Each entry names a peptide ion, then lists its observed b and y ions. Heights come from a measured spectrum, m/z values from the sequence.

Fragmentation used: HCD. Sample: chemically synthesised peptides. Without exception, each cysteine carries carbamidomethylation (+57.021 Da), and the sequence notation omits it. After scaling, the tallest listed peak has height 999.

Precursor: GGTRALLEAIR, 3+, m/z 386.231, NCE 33
115.050	23	b2
175.119	572	y1
180.124	12	y3++
186.603	7	b4++
216.098	5	b3
222.122	9	b5++
278.664	22	b6++
288.203	176	y2
301.187	8	y5++
359.240	710	y3
372.199	205	b4
443.236	264	b5
471.298	105	y8++
488.283	999	y4
521.822	98	y9++
550.333	33	y10++
556.320	688	b6
601.367	266	y5
669.404	166	b7
714.451	12	y6
785.488	16	y7
798.447	29	b8

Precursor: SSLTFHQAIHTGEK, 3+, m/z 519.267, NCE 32
147.113	448	y1
175.071	281	b2
276.155	88	y2
333.177	58	y3
434.225	306	y4
493.259	79	b9++
510.765	999	y9++
571.283	285	y5
584.299	496	y10++
634.823	773	y11++
684.367	51	y6
691.365	635	y12++
705.344	73	b13++
734.881	166	y13++
755.405	328	y7
883.463	307	y8
1020.522	204	y9

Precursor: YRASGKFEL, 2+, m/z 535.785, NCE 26
132.102	51	y1
261.145	95	y2
320.172	30	b2
332.182	33	b6++
391.209	19	b3
405.716	229	b7++
408.213	65	y3
470.238	999	b8++
478.241	36	b4
535.262	88	b5
593.329	39	y5
663.357	469	b6
680.361	16	y6
751.398	54	y7
810.426	308	b7
939.468	31	b8

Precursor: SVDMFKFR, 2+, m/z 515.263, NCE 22
175.119	66	y1
187.108	381	b2
302.135	351	b3
322.187	130	y2
364.699	112	y5++
422.213	869	y6++
433.175	59	b4
450.282	195	y3
471.747	112	y7++
580.244	51	b5
597.351	360	y4
728.391	260	y5
843.418	999	y6
855.407	44	b7